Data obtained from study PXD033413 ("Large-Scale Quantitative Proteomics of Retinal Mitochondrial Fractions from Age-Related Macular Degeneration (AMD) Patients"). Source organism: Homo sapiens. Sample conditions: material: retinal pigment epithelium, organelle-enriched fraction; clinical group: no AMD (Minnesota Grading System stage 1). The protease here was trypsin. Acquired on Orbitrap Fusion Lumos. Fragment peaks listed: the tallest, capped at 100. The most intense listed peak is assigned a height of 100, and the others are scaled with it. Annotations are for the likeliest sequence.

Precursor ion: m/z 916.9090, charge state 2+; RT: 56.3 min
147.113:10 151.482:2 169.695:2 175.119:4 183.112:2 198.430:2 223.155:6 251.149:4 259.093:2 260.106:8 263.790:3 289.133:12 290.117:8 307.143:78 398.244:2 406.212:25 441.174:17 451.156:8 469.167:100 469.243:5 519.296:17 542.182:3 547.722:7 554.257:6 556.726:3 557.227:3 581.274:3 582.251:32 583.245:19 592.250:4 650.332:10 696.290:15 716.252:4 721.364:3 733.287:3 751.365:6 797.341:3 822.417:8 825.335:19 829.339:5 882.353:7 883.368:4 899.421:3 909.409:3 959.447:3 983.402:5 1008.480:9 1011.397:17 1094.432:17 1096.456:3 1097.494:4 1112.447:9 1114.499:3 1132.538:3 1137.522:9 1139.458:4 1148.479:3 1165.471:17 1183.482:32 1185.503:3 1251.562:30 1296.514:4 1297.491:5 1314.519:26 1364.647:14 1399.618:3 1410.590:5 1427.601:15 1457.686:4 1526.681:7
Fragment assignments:
- y1, 147.11
- internal-HI-CO, 223.16
- internal-HI, 251.15
- internal-VC[Carbamidomethyl], 260.11
- y2-H2O, 289.13
- y2-NH3, 290.12
- y2, 307.14
- y3, 406.21
- a4, 441.17
- b4-H2O, 451.16
- b4, 469.17
- y4, 519.30
- b10-H2O++, 547.72
- a5, 554.26
- b10++, 556.73
- b10++ 13C, 557.23
- b5, 582.25
- b11-H2O++, 583.25
- b11++, 592.25
- y5, 650.33
- b6, 696.29
- y6, 721.36
- y13++, 751.37
- a7, 797.34
- y7, 822.42
- b7, 825.34
- b8, 882.35
- a9, 983.40
- y9, 1008.48
- b9, 1011.40
- b10-H2O, 1094.43
- b10, 1112.45
- y10, 1137.52
- b11-H2O, 1165.47
- b11, 1183.48
- y11, 1251.56
- b12-H2O, 1296.51
- b12-NH3, 1297.49
- b12, 1314.52
- y12, 1364.65
- a13, 1399.62
- b13-NH3, 1410.59
- b13, 1427.60
- b14, 1526.68
Leading candidate: S[Formyl]SEHINEGETAMLVC[Carbamidomethyl]K
Estimated confidence: 0.35
Could also be: SS[Formyl]EHINEGETAMLVC[Carbamidomethyl]K [0.35]; [Formyl]-SSEHINEGETAMLVC[Carbamidomethyl]K [0.20]
Too few site-determining ions to place the modification firmly.
Protein match: Basigin (BSG, P35613) | Residues: 228-243 | Precursor neutral mass: 1831.803 Da